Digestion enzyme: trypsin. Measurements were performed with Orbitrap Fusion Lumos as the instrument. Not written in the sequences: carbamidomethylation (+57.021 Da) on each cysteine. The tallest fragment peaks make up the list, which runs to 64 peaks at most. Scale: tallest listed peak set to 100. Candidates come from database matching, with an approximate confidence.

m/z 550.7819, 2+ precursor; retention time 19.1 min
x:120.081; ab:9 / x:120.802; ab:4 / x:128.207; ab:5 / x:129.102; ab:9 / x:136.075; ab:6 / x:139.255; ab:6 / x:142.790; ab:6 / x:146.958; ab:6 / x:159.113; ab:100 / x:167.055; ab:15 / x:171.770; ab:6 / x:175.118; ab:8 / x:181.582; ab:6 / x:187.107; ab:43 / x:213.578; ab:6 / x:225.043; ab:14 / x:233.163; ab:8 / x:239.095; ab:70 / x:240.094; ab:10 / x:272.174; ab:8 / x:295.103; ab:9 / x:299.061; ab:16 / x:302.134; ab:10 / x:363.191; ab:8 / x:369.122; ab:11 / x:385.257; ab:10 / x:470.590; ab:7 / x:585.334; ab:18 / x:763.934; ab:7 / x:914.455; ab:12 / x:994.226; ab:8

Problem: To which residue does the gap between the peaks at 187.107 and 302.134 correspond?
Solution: The match is aspartate (D): gap 115.027, residue mass 115.027.

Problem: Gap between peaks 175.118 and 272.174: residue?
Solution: The gap comes to 97.056. The residue that fits is proline (P), residue mass 97.053.

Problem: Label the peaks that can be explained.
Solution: y1+ 175.118; y2+ 272.174; y3+ 385.257; y5+ 585.334; y8+ 914.455; b2+ 187.107; b3+ 302.134; a2+ 159.113

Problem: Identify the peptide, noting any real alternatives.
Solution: SVDDVAELPR [very strong]

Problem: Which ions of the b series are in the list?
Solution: b2 and b3.

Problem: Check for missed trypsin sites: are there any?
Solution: None were missed.

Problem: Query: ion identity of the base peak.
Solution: That's a2+ at m/z 159.113, in other words the first 2 residues (SV), charge 1+, minus CO.